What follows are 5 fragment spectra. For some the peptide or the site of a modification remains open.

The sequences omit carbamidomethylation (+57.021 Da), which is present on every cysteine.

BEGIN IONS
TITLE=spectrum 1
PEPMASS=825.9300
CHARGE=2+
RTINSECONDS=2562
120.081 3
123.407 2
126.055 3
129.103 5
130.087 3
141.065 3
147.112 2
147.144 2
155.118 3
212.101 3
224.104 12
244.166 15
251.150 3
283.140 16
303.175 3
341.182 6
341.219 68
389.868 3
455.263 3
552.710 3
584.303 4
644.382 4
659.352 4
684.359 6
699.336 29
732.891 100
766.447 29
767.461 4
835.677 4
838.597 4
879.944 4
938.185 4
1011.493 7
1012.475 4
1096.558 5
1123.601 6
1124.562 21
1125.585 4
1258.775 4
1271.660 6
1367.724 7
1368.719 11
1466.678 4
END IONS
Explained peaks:
147.11 y1 +K
244.17 y2 +P
341.22 y3 +P
766.45 y7
1123.60 y10 +LED
1367.72 y12 +PF
684.36 y12^2+
732.89 y13^2+ +P
283.14 b3 +NAP
129.10 y1-18
130.09 y1-17
455.26 PPFL internal
699.34 PPFLED internal
120.08 immonium F
1368.72 y12 isotope
First choice: NAPPFLEDPSQLPPK picked at isotope +1 (90%)
Theoretical neutral mass: 1648.8461 Da
Explained intensity: 69%

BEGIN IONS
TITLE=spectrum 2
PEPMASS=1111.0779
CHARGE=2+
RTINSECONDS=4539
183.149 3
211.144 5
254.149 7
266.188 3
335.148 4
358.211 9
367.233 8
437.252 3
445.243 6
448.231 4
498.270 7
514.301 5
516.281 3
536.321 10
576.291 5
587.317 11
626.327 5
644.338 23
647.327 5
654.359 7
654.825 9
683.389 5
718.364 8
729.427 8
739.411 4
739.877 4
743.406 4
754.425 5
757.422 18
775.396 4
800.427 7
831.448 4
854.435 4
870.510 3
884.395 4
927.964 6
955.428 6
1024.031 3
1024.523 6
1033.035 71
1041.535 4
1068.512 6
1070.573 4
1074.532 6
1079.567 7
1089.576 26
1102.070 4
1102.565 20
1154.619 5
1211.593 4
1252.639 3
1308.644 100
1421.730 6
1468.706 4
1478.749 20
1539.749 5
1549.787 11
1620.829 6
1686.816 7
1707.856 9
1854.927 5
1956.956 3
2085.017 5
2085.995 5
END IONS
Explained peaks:
335.15 y2 +CR
448.23 y3 +I
576.29 y4 +Q
647.33 y5 +A
718.36 y6 +A
831.45 y7 +I
1074.53 y9 +NE
1211.59 y10 +H
1308.64 y11 +P
654.83 y11^2+
1421.73 y12 +L
1478.75 y13 +G
739.88 y13^2+
1549.79 y14 +A
775.40 y14^2+
1620.83 y15 +A
1707.86 y16 +S
854.44 y16^2+
1854.93 y17 +F
927.96 y17^2+
1033.04 y19^2+ +PI
254.15 b2 +[Carbamyl]-IP
367.23 b3 +I
514.30 b4 +F
743.41 b7 +SAA
800.43 b8 +G
1024.03 b19^2+
1024.52 y19-17^2+
654.36 b6-18
1102.07 precursor-18^2+
1102.57 precursor-17^2+
183.15 PI-28 internal
211.14 PI internal
358.21 PIF internal
445.24 PIFS internal
516.28 PIFSA internal
587.32 PIFSAA internal
First choice: [Carbamyl]-IPIFSAAGLPHNEIAAQICR (99%)
Theoretical neutral mass: 2220.1474 Da
Explained intensity: 68%

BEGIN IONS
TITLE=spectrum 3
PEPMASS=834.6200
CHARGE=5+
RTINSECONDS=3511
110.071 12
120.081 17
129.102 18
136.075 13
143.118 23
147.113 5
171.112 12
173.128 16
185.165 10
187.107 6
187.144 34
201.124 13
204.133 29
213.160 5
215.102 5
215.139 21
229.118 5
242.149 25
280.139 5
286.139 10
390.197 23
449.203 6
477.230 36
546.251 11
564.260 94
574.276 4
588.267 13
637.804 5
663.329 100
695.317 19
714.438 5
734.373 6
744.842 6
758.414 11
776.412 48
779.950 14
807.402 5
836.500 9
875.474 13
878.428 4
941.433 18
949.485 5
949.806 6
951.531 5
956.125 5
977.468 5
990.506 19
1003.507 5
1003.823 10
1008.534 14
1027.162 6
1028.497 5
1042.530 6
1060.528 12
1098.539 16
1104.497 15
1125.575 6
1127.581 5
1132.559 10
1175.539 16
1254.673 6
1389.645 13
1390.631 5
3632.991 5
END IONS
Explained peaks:
147.11 y1 +K
204.13 y2 +G
390.20 y4 +GE
477.23 y5 +S
564.26 y6 +S
663.33 y7 +V
776.41 y8 +L
875.47 y9 +V
990.51 y10 +D
1132.56 y21^2+
215.14 b2 +TI
1098.54 b28^3+
129.10 y1-18
187.11 y2-17
546.25 y6-18
187.14 a2
143.12 AV-28 internal
171.11 AV internal
185.17 VL-28 internal
201.12 EV-28 internal
213.16 VL internal
215.10 VD internal
229.12 EV internal
242.15 IQ internal
286.14 AVD internal
449.20 YAVD internal
110.07 immonium H
120.08 immonium F
136.08 immonium Y
First choice: TIIQNPTDQQKKDHEKAEFEVHEVYAVDVLVSSGEGK picked at isotope +1 (65%) / TIIQN[Deamidated]PTDQQKKDHEKAEFEVHEVYAVDVLVSSGEGK (10%) / TIIQ[Deamidated]NPTDQQKKDHEKAEFEVHEVYAVDVLVSSGEGK (5%)

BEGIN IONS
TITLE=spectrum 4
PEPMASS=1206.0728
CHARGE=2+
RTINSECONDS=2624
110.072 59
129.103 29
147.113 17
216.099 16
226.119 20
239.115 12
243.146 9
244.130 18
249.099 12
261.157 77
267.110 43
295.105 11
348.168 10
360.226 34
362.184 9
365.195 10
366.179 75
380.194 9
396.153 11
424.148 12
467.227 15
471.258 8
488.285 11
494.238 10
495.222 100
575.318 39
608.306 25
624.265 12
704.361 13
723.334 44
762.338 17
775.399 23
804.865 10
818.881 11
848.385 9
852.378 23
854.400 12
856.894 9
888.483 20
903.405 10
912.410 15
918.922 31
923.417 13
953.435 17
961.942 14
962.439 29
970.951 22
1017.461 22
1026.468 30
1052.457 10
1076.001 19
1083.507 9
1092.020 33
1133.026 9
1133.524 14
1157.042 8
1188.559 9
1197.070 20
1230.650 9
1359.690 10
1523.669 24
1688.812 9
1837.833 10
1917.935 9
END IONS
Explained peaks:
147.11 y1 +K
261.16 y2 +N
360.23 y3 +V
488.29 y4 +Q
575.32 y5 +S
704.36 y6 +E
775.40 y7 +A
888.48 y8 +I
1230.65 y11 +RAD
1359.69 y12 +E
1688.81 y15 +EAE
1092.02 y19^2+
366.18 b3 +VQ[Deamidated]H
495.22 b4 +E
608.31 b5 +L
723.33 b6 +D
852.38 b7 +E
923.42 b8 +A
1052.46 b9 +E
1523.67 b13
762.34 b13^2+
818.88 b14^2+ +I
854.40 b15^2+ +A
918.92 b16^2+ +E
962.44 b17^2+ +S
1026.47 b18^2+ +Q
1076.00 b19^2+ +V
1133.03 b20^2+ +N
129.10 y1-18
243.15 y2-18
244.13 y2-17
471.26 y4-17
1083.51 y19-17^2+
348.17 b3-18
953.44 b17-18^2+
1017.46 b18-18^2+
467.23 a4
1197.07 precursor-18^2+
216.10 SQ internal
239.12 Q[Deamidated]H-28 internal
267.11 Q[Deamidated]H internal
362.18 HEL-18 internal
380.19 HEL internal
396.15 Q[Deamidated]HE internal
110.07 immonium H
1133.52 b20^2+ isotope
First choice: VQ[Deamidated]HELDEAEERADIAESQVNK (99%)
Theoretical neutral mass: 2410.1248 Da
Explained intensity: 84%

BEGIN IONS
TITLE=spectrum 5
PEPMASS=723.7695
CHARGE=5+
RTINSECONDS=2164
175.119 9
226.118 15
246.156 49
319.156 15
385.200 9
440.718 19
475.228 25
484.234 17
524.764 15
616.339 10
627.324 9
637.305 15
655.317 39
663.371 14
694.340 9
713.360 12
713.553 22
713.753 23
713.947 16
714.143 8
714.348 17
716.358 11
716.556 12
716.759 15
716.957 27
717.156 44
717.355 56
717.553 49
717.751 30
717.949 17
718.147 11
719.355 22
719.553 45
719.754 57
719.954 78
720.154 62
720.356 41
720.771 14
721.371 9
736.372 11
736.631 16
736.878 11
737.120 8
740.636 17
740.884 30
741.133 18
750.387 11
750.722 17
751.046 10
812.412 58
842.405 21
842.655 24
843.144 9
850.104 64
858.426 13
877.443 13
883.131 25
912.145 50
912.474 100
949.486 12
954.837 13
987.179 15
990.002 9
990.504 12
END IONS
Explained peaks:
175.12 y1 +R
246.16 y2 +A
616.34 y6
663.37 y12^2+
877.44 y16^2+
990.00 y18^2+ +PQ
750.39 y20^3+ +NR
812.41 y21^3+ +W
850.10 y22^3+ +L
883.13 y23^3+ +V
912.15 y24^3+ +S
954.84 y25^3+ +Q
987.18 y26^3+ +P
858.43 b15-18^2+
720.36 precursor-17^5+
750.72 y20^3+ isotope
912.47 y24^3+ isotope
990.50 y18^2+ isotope
First choice: [Acetyl]-KSHSSSPQSVLWNRPQPSEDRLPSQQGLAEAR (90%)
Theoretical neutral mass: 3613.7986 Da
Explained intensity: 34%

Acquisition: The biological source of the sample is Homo sapiens. Peptides were produced with trypsin as the protease. Fragmentation technique: HCD.